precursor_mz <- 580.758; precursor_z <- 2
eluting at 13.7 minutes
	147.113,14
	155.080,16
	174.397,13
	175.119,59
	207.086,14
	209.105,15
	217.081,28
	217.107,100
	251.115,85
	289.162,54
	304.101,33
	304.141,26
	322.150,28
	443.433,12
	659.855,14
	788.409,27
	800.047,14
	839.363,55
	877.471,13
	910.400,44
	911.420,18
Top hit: [Acetyl]-AHAGGTGYDNR
Conf.: 90%
Formula: C47H69N17O18
Calculated mass: 1159.5006 Da
Intensity explained: 54%
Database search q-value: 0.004
Neutral mass: 1159.501 Da
Explained peaks:
175.12: y1
289.16: y2
839.36: y8
910.40: y9
251.12: b2
322.15: b3
304.14: b3-H2O
209.11: internal HA

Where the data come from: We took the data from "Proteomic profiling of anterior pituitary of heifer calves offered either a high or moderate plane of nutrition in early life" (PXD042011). Sample origin: Bos taurus. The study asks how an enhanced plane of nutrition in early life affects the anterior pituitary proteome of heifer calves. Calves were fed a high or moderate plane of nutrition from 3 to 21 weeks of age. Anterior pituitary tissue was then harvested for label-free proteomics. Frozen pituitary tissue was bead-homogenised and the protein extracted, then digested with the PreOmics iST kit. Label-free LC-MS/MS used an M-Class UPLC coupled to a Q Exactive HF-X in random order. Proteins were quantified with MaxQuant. The sample: material: anterior pituitary; time: 21 weeks of age. The peptides come from proteins digested with trypsin. Peptide fragmentation: HCD.